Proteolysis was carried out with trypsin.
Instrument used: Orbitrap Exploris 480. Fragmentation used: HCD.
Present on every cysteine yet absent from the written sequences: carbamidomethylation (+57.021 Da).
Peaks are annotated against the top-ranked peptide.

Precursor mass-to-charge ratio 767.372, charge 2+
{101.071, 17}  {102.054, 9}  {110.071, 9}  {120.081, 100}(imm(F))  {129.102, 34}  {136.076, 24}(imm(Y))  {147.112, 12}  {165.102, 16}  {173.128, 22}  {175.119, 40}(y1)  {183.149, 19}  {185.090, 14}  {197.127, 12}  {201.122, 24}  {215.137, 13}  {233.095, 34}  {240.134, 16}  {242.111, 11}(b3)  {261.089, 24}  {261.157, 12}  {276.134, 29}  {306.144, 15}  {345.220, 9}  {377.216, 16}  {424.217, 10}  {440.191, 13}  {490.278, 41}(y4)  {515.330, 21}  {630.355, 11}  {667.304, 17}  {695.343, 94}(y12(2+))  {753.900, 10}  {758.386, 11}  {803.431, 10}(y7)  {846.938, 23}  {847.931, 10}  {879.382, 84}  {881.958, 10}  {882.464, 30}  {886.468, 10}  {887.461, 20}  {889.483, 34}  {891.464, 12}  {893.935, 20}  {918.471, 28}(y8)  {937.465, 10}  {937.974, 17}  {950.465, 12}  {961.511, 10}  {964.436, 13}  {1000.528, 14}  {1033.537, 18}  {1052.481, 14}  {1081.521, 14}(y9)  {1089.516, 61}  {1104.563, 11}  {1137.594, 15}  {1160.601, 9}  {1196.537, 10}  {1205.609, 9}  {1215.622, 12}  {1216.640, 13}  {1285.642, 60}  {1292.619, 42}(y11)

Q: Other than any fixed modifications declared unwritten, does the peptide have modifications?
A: Modifications to report: none.

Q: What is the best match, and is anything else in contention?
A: SGPPNYDDVVPFAR
Assignment confidence: 99%

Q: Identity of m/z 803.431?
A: The annotation at m/z 803.431 is y7, which stands for the last 7 residues (DVVPFAR), charge 1+.

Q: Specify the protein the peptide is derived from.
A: 2-pyrone-4,6-dicarboxylic acid hydrolase (ligI, Q1M4I3, Rhizobium johnstonii), residues 223 to 236 (not unique: other genes encoding it, 2).

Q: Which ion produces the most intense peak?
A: Identity of m/z 120.081: imm(F) - the immonium ion of phenylalanine.